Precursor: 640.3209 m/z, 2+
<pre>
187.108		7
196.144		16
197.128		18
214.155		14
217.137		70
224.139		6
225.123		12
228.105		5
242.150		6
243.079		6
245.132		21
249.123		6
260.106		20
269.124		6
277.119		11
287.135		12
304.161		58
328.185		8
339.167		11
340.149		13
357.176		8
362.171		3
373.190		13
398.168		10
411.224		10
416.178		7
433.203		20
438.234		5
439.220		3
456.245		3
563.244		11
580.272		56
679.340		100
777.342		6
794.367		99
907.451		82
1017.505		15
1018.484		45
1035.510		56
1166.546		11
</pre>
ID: LMQLDVFEER
Match confidence: 99%
Could also be: none
Formula: C56H90N14O18S | Calculated monoisotopic mass: 1278.6278 Da | Explained intensity: 85% | Backbone bonds with an ion: 8 of 9 | Protein: C2 domain-containing protein (LMXM_14_1440, E9APZ2) | Location: 41-50 | Protein's organism: Leishmania mexicana | Precursor neutral mass: 1278.627 Da | Residues the ladder does not order: E9-R10
Annotated peaks:
  679.34 y5
  794.37 y6
  907.45 y7
  217.14 a2
  304.16 y2
  580.27 y4
  1035.51 y8
  1018.48 y8-NH3
  245.13 b2
  433.20 y3
  260.11 int(MQ)
  1017.51 y8-H2O
  214.16 int(QL-CO)
  373.19 b3
  287.14 y2-NH3
  563.24 y4-NH3
  1166.55 y9
  277.12 int(FE)
  328.19 int(LDV)
  357.18 int(QLD)
  416.18 y3-NH3
  242.15 int(QL)
  249.12 int(FE-CO)
  777.34 y6-NH3
  362.17 int(DVF)
  456.25 int(QLDV)

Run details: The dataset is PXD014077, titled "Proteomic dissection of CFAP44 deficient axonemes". The sample analysed here came from Leishmania mexicana MHOM/GT/2001/U1103. Peptides were generated by digestion with trypsin. For these measurements the instrument was Q Exactive and fragmentation was done by HCD.